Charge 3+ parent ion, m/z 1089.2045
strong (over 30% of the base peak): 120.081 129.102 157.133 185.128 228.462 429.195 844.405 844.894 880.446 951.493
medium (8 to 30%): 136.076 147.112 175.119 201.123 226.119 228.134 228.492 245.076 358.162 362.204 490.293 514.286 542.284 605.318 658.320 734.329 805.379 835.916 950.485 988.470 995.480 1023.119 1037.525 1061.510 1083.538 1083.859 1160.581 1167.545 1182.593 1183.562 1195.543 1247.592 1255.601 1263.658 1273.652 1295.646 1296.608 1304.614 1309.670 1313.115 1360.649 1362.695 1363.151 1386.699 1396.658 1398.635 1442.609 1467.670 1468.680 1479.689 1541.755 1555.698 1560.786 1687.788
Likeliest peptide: ALEDLVDFKELFSAPGHTEESMTIDKNTK
Assignment confidence: almost certain
Share of listed intensity explained: 44% | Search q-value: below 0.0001 | Protein: Proliferation marker protein Ki-67 (MKI67, P46013) | Species: Homo sapiens | Precursor neutral mass: 3264.592 Da
Marked peaks: 157.13 is a2, 429.20 is b4, 129.10 is y1-18, 844.41 is y15^2, 120.08 is Imm-F, 185.13 is b2, 1687.79 is y15, 1037.53 is y9, 362.20 is y3, 490.29 is y4, 605.32 is y5, 1396.66 is y12, 514.29 is a5, 1304.61 is y23-17^2, 1313.12 is y23^2, 542.28 is b5, 1160.58 is b10, 1083.54 is prec-17^3, 147.11 is y1, 358.16 is int. LED, 1273.65 is b11, 950.49 is y8, 1255.60 is y22^2, 1560.79 is b14-18, 988.47 is y18-17^2, 226.12 is int. APG

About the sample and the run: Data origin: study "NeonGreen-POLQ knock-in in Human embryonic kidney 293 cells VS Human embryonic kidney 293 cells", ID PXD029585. Origin (species): Homo sapiens. Recorded for this sample: strain: HEK-293T; material: nuclear extract; extract: mNeonGreen-Trap immunoprecipitation. Peptides were produced with trypsin as the protease. Acquisition: HCD on Orbitrap Exploris 480.